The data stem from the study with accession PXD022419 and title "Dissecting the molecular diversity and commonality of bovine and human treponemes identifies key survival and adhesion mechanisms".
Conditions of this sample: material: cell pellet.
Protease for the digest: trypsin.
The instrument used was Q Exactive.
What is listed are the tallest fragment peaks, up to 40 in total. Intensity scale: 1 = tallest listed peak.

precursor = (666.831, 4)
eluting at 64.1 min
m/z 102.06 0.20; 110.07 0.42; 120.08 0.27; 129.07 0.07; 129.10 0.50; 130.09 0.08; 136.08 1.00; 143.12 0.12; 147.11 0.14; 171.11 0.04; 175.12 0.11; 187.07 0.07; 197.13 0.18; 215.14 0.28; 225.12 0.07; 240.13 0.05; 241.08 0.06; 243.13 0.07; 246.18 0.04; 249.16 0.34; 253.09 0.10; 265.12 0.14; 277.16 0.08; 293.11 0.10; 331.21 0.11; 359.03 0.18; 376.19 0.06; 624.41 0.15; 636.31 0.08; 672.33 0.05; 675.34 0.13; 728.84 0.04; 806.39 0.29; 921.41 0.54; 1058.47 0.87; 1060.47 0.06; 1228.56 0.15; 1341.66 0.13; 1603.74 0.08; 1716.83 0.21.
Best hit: IYEEGEKVLFDLGIHDMSQEGVR
Match probability: 99%
Mods: none | Matched intensity: 73% | Protein: Ribonuclease Y (rny, A0A0B7GVG2) | Position in protein: 290-312 | Precursor neutral mass: 2663.295 Da
Matched peaks:
- 102.06: imm. E
- 110.07: imm. H
- 120.08: imm. F
- 136.08: imm. Y
- 143.12: int. LG-CO
- 171.11: int. LG
- 175.12: y1
- 187.07: int. EG
- 249.16: a2
- 253.09: int. HD
- 265.12: int. YE-CO
- 277.16: b2
- 293.11: int. YE
- 331.21: y3
- 376.19: int. LFD
- 675.34: y6
- 728.84: y13^2
- 806.39: y7
- 921.41: y8
- 1058.47: y9
- 1228.56: y11
- 1341.66: y12
- 1603.74: y14
- 1716.83: y15